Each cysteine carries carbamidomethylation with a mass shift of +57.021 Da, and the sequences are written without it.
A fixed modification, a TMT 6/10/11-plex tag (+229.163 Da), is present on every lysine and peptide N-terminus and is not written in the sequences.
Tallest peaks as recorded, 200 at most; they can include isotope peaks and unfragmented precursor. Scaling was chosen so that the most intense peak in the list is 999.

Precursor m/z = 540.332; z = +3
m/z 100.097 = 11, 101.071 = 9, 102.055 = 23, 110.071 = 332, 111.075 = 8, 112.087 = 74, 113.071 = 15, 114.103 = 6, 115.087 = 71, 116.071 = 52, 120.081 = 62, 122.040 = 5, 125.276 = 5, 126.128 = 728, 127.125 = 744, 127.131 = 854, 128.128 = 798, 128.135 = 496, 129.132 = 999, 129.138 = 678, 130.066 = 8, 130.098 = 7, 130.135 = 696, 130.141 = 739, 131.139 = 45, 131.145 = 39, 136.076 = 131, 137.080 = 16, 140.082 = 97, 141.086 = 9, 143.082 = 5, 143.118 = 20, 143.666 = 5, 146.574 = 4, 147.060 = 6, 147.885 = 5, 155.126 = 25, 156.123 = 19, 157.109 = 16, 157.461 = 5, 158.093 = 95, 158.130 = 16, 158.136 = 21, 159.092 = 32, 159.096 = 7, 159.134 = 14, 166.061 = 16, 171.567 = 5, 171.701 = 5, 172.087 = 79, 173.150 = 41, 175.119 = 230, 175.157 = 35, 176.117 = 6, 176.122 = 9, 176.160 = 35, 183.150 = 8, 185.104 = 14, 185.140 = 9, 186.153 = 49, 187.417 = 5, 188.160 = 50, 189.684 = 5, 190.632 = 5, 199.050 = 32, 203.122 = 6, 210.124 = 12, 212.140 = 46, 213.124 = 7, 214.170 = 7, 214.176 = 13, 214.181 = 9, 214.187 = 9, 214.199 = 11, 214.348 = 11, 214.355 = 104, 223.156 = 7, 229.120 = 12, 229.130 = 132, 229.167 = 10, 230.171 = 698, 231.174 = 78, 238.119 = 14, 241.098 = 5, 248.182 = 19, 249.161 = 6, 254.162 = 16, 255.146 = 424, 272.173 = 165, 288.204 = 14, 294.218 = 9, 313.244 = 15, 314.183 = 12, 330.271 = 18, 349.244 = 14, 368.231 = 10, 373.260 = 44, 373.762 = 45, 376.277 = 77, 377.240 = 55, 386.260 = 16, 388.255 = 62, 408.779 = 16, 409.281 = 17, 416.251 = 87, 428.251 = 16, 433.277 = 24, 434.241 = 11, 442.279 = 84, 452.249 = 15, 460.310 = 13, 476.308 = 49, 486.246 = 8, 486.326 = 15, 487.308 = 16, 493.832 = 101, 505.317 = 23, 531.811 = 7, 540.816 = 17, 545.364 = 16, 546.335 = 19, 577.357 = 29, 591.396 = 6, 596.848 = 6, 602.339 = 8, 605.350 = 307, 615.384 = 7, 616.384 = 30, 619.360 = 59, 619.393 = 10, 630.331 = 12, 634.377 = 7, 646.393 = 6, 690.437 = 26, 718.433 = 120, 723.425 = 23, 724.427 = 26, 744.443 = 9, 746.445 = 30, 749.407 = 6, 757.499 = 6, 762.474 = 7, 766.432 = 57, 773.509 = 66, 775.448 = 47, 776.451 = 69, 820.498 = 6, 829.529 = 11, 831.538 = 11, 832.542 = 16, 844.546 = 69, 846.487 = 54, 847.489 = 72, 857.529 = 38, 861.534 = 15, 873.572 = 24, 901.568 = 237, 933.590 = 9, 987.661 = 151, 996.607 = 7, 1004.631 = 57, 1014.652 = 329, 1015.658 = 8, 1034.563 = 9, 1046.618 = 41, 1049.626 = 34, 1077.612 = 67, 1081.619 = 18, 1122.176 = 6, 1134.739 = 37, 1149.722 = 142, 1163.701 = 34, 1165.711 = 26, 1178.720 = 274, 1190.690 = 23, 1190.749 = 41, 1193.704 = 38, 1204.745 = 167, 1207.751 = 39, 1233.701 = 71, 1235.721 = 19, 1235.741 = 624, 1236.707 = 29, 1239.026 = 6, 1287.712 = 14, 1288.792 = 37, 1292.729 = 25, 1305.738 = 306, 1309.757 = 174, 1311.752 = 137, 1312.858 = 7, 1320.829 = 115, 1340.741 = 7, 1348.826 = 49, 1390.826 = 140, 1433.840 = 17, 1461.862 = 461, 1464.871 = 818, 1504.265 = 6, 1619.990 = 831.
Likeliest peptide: WKAGLYGLPR
How sure: 0.99
Calculated monoisotopic mass: 1617.9761 Da
Matched intensity: 54%
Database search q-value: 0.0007
Annotation:
* 175.119 = y1 +R
* 272.173 = y2 +P
* 442.279 = y4 +GL
* 718.433 = y6 +LY
* 775.448 = y7 +G
* 846.487 = y8 +A
* 416.251 = b1 +W
* 773.509 = b2 +K
* 844.546 = b3 +A
* 901.568 = b4 +G
* 1014.652 = b5 +L
* 157.109 = y1-18
* 158.093 = y1-17
* 254.162 = y2-18
* 255.146 = y2-17
* 368.231 = y3-17
* 388.255 = a1
* 873.572 = a4
* 486.326 = KAG internal
* 112.087 = Imm-R-17
* 136.076 = Imm-Y
* 159.092 = Imm-W
* 230.171 = intact tag
* 126.128 = reporter
* 127.125 = reporter
* 127.131 = reporter
* 128.128 = reporter
* 128.135 = reporter
* 129.132 = reporter
* 129.138 = reporter
* 130.135 = reporter
* 130.141 = reporter
* 131.139 = reporter
* 131.145 = reporter
* 137.080 = Imm-Y 13C
* 176.122 = y1 13C
* 231.174 = intact tag 13C
* 1015.658 = b5 13C

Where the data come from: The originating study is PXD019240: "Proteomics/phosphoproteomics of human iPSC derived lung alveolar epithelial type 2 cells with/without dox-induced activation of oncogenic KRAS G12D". The sample comes from Homo sapiens. The protease used was trypsin. Spectra were acquired on Q Exactive HF-X. Note that fragments of known charge are reported as if singly charged.